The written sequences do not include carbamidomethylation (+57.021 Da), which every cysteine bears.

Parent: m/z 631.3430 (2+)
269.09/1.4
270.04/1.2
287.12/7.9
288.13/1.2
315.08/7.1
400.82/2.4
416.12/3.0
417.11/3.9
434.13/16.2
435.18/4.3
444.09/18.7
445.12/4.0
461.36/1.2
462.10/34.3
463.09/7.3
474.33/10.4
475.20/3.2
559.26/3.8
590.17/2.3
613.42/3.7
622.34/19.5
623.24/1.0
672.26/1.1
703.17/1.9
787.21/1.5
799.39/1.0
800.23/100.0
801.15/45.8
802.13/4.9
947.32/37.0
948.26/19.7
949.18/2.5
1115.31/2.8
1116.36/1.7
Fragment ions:
590.17 → y5
800.23 → y7 +PL
400.82 → y7(2+)
947.32 → y8 +F
474.33 → y8(2+)
315.08 → b4
462.10 → b5 +F
672.26 → b7 +PL
787.21 → b8 +D
1115.31 → b11 +TQV
444.09 → b5-18
287.12 → a4
434.13 → a5
622.34 → p-18(2+)
445.12 → b5-18 13C
463.09 → b5 13C
801.15 → y7 13C
948.26 → y8 13C
1116.36 → b11 13C
Suggested sequence: GSGLFPLDTQVK (0.99)
Calculated mass: 1260.6714 Da | Precursor mass error: +0.0 ppm | Backbone bonds with an ion: 5 of 11 | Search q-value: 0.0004 | Observed mass: 1260.671 Da | Residues the ladder does not order: G1-L4, P6-L7, T9-V11

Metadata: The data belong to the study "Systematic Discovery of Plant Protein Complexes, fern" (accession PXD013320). The sample analysed here came from Ceratopteris richardii. Conditions of this sample: run type: fraction series; material: frond extract; extract: native extract, size exclusion chromatography. The enzyme used for digestion was trypsin. Run on Orbitrap Fusion. Fragment m/z values are accurate only to about 0.5.